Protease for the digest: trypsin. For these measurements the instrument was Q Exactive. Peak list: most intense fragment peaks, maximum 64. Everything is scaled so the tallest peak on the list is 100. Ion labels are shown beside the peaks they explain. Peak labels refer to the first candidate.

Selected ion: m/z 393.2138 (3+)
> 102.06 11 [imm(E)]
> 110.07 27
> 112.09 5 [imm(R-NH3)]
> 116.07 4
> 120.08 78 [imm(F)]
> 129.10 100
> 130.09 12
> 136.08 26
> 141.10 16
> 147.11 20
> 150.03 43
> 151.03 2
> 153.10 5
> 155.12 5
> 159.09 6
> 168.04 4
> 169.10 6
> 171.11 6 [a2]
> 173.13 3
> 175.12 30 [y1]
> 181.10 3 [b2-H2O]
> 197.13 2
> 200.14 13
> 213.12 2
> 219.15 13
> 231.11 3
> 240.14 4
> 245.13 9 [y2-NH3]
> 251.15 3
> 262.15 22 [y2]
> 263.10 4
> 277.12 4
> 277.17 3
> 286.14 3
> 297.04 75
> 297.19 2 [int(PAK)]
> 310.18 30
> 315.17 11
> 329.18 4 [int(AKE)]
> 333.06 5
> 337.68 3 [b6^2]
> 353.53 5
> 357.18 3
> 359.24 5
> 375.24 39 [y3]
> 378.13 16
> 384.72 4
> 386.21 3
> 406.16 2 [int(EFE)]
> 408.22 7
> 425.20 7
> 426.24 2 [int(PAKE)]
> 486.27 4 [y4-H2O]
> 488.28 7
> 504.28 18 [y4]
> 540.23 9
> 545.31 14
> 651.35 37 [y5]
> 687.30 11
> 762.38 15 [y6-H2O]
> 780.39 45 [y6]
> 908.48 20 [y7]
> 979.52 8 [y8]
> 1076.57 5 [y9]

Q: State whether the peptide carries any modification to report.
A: Modifications to report: none.

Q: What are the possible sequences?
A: TPAKEFELSR
Assignment confidence: very high, 99%

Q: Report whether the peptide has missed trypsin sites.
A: 1 missed, following K4.

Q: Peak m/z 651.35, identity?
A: What appears at m/z 651.35 is y5, namely the last 5 residues (FELSR), charge 1+.